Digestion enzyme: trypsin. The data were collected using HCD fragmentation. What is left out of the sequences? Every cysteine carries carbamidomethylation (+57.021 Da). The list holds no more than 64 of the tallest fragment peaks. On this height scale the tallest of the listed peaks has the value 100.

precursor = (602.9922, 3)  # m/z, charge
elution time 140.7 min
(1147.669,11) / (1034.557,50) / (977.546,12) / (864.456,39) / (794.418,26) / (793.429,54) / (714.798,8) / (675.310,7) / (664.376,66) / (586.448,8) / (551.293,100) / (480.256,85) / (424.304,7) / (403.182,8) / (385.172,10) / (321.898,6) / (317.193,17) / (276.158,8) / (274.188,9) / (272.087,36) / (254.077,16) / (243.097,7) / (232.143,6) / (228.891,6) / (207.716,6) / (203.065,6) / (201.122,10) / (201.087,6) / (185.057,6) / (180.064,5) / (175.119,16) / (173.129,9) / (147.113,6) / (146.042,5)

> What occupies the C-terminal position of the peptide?
R = arginine.

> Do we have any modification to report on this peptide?
No reportable modification.

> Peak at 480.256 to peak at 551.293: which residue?
The spacing comes out at 71.037. That corresponds to alanine (A), residue mass 71.037.

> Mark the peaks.
ion	m/z
SL-CO internal	173.129
y(1)	175.119
b(2)-H2O	185.057
AE internal	201.087
SL internal	201.122
b(2)	203.065
b(3)-H2O	272.087
y(3)	317.193
b(4)-H2O	385.172
b(4)	403.182
y(4)	480.256
y(5)	551.293
y(6)	664.376
y(8)	864.456
y(9)	977.546
y(10)	1034.557

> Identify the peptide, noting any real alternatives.
  DSSLVSAIGLAELAYAAR (99%)

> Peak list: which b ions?
b2 and b4.

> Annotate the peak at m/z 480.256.
The peak at m/z 480.256 belongs to y(4), i.e. the last 4 residues (YAAR), charge 1+.

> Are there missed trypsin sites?
No missed cleavages.